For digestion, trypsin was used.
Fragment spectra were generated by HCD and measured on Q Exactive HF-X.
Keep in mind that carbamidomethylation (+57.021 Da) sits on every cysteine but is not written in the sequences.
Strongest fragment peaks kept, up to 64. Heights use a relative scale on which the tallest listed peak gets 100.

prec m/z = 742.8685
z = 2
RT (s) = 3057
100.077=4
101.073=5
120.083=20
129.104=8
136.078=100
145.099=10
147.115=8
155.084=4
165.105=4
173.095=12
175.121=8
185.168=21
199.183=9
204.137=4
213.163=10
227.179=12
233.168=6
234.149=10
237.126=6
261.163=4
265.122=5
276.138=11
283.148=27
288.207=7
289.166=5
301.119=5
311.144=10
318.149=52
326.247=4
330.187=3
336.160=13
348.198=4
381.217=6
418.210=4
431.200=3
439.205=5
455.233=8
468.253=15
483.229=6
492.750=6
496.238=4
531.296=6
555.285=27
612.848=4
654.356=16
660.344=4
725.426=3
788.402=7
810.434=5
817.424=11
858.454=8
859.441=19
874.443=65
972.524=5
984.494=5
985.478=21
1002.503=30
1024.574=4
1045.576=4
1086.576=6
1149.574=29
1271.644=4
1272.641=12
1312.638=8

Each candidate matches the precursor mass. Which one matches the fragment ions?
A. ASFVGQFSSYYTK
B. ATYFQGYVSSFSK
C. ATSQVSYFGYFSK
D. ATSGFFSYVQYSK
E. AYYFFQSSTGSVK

B, which is ATYFQGYVSSFSK. b and y ions matched: 1 for A, 14 for B, 5 for C, 5 for D and 1 for E.

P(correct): 0.99
Annotation: 136.08 (imm. Y); 874.44 (y8); 318.15 (b3-18); 1002.50 (y9); 1149.57 (y10); 283.15 (int(YF-28)); 555.29 (y5); 985.48 (y9-17); 120.08 (imm. F); 654.36 (y6); 468.25 (y4); 336.16 (b3); 173.10 (b2); 276.14 (int(FQ)); 817.42 (y7); 234.15 (y2); 311.14 (int(YF)); 145.10 (a2); 129.10 (y1-18); 147.12 (y1); 1312.64 (y11); 455.23 (a4); 492.75 (y9-18^2); 381.22 (y3); 237.13 (int(TY-28)); 483.23 (b4); 439.21 (int(YFQ)); 101.07 (imm. Q); 265.12 (int(TY)); 984.49 (y9-18); 155.08 (b2-18)